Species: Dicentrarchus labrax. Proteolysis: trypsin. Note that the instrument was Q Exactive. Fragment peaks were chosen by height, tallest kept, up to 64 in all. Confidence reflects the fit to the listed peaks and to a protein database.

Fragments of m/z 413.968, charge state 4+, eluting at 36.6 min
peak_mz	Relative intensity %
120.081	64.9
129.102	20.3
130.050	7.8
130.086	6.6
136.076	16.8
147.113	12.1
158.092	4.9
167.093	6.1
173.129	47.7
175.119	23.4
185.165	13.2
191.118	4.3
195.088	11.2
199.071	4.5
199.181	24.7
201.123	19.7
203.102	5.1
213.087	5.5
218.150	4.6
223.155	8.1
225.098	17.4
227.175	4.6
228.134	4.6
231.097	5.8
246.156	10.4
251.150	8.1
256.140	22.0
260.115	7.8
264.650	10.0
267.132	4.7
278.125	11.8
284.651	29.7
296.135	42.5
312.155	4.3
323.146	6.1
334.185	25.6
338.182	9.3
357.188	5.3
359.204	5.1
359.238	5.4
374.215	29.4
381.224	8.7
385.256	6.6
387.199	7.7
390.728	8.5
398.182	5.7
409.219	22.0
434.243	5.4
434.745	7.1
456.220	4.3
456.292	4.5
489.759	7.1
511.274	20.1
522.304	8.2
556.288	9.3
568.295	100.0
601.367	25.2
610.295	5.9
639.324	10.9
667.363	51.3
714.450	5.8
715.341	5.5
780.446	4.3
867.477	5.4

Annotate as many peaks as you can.
y1 = 175.12, y2 = 246.16, y3 = 374.22, y4 = 511.27, y4++ = 256.14, y5 = 568.30, y5++ = 284.65, y6 = 667.36, y6++ = 334.19, y7 = 780.45, y7++ = 390.73, y8 = 867.48, y8++ = 434.24, b3 = 296.14, b4 = 409.22, b5 = 556.29, y1-NH3 = 158.09, y3-NH3 = 357.19, y9-H2O++ = 489.76, b3-H2O = 278.13, b6-H2O = 639.32, a4 = 381.22, internal-GH-CO = 167.09, internal-SL-CO = 173.13, internal-GH = 195.09, internal-SL = 201.12, internal-TE-CO = 203.10, internal-TE-H2O = 213.09, internal-HI-CO = 223.16, internal-SH = 225.10, internal-TE = 231.10, internal-HI = 251.15, internal-GHQ = 323.15, internal-SHI = 338.18, Imm-F = 120.08

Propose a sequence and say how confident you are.
ASHIFTESLVGHQAR
Posterior probability: 99%

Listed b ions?
b3, b4 and b5.

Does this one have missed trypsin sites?
Zero.